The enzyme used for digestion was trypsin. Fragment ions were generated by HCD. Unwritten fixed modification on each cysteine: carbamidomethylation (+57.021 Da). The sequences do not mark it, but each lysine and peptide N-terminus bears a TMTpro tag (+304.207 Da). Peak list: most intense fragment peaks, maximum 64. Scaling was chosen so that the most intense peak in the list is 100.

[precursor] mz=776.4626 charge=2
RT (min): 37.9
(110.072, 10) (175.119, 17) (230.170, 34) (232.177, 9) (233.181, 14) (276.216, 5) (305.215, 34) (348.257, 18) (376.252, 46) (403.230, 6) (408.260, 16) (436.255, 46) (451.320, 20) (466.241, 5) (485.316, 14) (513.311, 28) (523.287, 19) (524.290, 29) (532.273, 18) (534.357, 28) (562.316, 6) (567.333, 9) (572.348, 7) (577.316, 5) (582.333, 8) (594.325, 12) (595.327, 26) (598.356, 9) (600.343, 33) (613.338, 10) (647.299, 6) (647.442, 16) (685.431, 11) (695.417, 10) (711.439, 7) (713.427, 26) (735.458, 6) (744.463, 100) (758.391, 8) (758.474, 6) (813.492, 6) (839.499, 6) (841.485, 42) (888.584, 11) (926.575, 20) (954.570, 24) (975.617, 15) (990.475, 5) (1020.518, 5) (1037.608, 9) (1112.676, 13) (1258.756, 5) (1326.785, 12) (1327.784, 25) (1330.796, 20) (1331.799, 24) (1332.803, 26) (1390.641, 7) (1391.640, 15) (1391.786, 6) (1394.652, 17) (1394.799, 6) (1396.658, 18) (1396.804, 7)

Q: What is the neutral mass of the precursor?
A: Taking the proton mass 1.00728 off the m/z and then multiplying by 2 gives 1550.911 Da.

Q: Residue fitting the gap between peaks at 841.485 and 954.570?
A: The two peaks differ by 113.085; this matches leucine or isoleucine (L/I), residue mass 113.084.

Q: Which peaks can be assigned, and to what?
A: immonium H at 110.07, tag ion at 305.22, a1 at 348.26, b1 at 376.25, y1 at 451.32, int(HSIQ) at 466.24, a2 at 485.32, b2 at 513.31, y2-CH4SO at 534.36, a3 at 572.35, b3-H2O at 582.33, y2 at 598.36, b3 at 600.34, y3-CH4SO at 647.44, a4 at 685.43, b4-H2O at 695.42, y3 at 711.44, b4 at 713.43, precursor-CH4SO²⁺ at 744.46, a5 at 813.49, y4 at 839.50, b5 at 841.49, y5-CH4SO at 888.58, a6 at 926.58, b6 at 954.57, y6-CH4SO at 975.62, b7-CH4SO at 1037.61, y7-CH4SO at 1112.68

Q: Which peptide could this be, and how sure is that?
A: AHSIQIM[Oxidation]K
Confidence: very high, 99%

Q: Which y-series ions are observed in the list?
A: y1, y2, y3 and y4.